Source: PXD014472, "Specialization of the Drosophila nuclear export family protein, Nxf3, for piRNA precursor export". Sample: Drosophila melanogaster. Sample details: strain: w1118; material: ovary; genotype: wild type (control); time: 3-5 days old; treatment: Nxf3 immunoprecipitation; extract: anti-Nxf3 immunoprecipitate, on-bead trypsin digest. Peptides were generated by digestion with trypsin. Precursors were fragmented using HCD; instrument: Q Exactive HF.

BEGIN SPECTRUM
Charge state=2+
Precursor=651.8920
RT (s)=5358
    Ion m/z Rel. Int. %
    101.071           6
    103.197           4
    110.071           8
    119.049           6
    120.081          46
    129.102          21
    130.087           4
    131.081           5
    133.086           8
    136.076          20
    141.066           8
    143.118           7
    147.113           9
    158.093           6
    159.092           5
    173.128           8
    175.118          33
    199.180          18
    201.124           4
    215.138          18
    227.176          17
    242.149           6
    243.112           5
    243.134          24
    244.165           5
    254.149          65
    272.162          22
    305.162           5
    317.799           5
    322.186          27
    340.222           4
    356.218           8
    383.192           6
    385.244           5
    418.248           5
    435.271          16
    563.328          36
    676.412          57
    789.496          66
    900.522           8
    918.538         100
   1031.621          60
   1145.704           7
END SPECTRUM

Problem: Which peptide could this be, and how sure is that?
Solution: GTILELLQLFR
P(correct): 0.99

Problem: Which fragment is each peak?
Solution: 101.071 is immonium Q | 120.081 is immonium F | 131.081 is a2 | 141.066 is b2-H2O | 158.093 is y1-NH3 | 175.118 is y1 | 199.180 is internal IL-CO | 215.138 is internal TI | 227.176 is internal IL | 242.149 is internal LQ | 243.134 is internal LE | 244.165 is a3 | 254.149 is b3-H2O | 272.162 is b3 | 305.162 is y2-NH3 | 322.186 is y2 | 356.218 is internal ILE | 385.244 is b4 | 418.248 is y3-NH3 | 435.271 is y3 | 563.328 is y4 | 676.412 is y5 | 789.496 is y6 | 900.522 is y7-H2O | 918.538 is y7 | 1031.621 is y8

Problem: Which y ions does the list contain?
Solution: y1, y2, y3, y4, y5, y6, y7 and y8.

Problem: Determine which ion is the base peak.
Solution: The signal at m/z 918.538 is annotated y7: the last 7 residues (ELLQLFR), charge 1+.

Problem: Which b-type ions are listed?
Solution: b3 and b4.